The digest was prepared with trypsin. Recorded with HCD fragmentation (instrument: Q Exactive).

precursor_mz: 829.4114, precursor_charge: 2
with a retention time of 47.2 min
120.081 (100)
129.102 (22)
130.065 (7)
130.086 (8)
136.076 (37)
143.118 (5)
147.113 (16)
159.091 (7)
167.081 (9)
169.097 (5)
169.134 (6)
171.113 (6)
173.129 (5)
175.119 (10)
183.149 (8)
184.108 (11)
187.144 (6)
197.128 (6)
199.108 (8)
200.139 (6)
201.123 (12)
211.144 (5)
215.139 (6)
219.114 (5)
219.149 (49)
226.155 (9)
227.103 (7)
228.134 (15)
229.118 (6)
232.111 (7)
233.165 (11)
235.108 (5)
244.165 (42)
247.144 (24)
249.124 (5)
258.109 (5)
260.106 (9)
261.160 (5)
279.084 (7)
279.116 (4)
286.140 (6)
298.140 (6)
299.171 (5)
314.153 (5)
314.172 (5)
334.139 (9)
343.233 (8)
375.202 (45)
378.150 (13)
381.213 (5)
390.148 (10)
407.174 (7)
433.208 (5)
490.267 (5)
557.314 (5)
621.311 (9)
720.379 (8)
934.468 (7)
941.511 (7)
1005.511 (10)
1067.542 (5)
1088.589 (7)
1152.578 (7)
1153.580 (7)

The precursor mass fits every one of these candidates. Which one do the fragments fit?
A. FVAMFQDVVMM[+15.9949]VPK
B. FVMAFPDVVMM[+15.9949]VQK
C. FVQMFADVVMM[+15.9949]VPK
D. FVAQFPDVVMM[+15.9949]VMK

Select C (FVQMFADVVMM[+15.9949]VPK). Matched b and y ions by option: 8 for A, 2 for B, 11 for C and 2 for D.

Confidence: 90%
Runners-up: FVQMFADVVM[+15.9949]MVPK (10%)
Fragment ions under the best match:
147.113 y1
244.165 y2
343.233 y3
490.267 y4
621.311 y5
720.379 y6
934.468 y8
1005.511 y9
1152.578 y10
247.144 b2
375.202 b3
129.102 y1-H2O
130.086 y1-NH3
226.155 y2-H2O
557.314 y5-CH4SO
941.511 y9-CH4SO
219.149 a2
169.134 internal VP-CO
197.128 internal VP
200.139 internal VQ-CO
219.114 internal FA
228.134 internal VQ
232.111 internal QM-CO
260.106 internal QM
279.084 internal MM[+15.9949]
279.116 internal MF
286.140 internal ADV
314.172 internal DVV
334.139 internal FAD
378.150 internal VMM[+15.9949]
407.174 internal QMF
433.208 internal FADV
120.081 F immonium
1153.580 y10 13C